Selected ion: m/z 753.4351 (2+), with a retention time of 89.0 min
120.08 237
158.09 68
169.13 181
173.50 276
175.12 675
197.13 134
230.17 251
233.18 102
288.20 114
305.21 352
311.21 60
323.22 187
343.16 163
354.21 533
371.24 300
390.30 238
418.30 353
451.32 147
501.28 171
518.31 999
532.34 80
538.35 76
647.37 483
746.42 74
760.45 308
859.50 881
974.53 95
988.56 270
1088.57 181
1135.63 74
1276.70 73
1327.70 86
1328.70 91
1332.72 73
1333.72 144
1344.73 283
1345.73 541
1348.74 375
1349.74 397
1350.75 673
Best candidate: [TMTpro]-INDLVEFPVR
Match probability: 0.99
Also possible: none in contention
PTMs: a TMTpro tag on the N-terminus; Elemental formula: C63[13C]7H113N15[15N]2O19; Calculated monoisotopic mass: 1504.8574 Da; Share of listed intensity explained: 55%; Bond coverage: 7 of 9; Source protein: Ubiquitin carboxyl-terminal hydrolase 19 (Usp19, Q6J1Y9); Protein positions: 1160-1169; Species: Rattus norvegicus; Stretches of unproven order: V5-E6, P8-V9
Annotated peaks:
* 175.12 = y1
* 371.24 = y3
* 518.31 = y4
* 746.42 = y6
* 974.53 = y8
* 1088.57 = y9
* 418.30 = b1
* 532.34 = b2
* 647.37 = b3
* 760.45 = b4
* 988.56 = b6
* 1135.63 = b7
* 158.09 = y1-17
* 354.21 = y3-17
* 501.28 = y4-17
* 390.30 = a1
* 169.13 = int(PV-28)
* 197.13 = int(PV)
* 343.16 = int(NDL)
* 120.08 = imm(F)
* 305.21 = cleaved tag

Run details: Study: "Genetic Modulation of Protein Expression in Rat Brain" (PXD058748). Taxonomy: Rattus norvegicus. Experimental condition: material: whole brain. The peptides come from proteins digested with trypsin. Spectra from Orbitrap Fusion, fragmentation method HCD.